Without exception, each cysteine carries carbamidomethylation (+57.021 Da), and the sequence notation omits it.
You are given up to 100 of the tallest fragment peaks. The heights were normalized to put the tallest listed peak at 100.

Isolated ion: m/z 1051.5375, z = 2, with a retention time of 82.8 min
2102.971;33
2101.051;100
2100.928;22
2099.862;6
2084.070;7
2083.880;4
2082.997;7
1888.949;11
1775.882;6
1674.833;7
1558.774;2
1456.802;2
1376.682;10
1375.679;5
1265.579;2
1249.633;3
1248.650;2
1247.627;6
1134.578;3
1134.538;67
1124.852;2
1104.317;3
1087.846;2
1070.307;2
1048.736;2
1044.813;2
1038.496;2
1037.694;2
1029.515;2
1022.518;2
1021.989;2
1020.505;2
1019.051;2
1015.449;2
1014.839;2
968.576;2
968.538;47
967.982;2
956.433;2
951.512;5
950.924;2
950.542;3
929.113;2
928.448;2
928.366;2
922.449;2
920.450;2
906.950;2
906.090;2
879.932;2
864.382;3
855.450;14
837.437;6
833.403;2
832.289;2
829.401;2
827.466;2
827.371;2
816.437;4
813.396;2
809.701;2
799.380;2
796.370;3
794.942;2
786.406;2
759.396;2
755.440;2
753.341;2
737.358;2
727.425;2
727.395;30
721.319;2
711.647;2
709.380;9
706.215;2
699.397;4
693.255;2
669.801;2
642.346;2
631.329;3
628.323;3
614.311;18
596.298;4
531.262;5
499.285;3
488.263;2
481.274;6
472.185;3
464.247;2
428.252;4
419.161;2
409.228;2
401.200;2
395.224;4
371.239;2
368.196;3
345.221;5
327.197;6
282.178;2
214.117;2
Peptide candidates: {"NVITADIQIPDYDVEAGLR": "confident, 99%"}
Molecular formula: C92H148N24O32; Calculated mass: 2101.0691 Da; Precursor mass error: -4.1 ppm; Matched intensity: 45%; Precursor neutral mass: 2101.060 Da; Stretches of unproven order: N1-V2, P10-D11, D13-A16, G17-R19
Fragment assignments:
214.12 b2
327.20 b3
345.22 y3
401.20 internal-ITAD
428.25 b4
481.27 b5-18
499.29 b5
596.30 b6-18
614.31 b6
699.40 a7
709.38 b7-18
727.40 b7
759.40 y7
829.40 y15-17^2
837.44 b8-18
855.45 b8
879.93 y16-17^2
922.45 y8
951.51 b9-17
968.54 b9
1134.54 y10
1247.63 y11
1375.68 y12
1674.83 y15
1775.88 y16
1888.95 y17

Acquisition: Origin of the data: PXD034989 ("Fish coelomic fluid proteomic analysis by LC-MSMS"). Proteins were proteolysed with trypsin. The mass spectrometer used for acquisition was timsTOF Pro.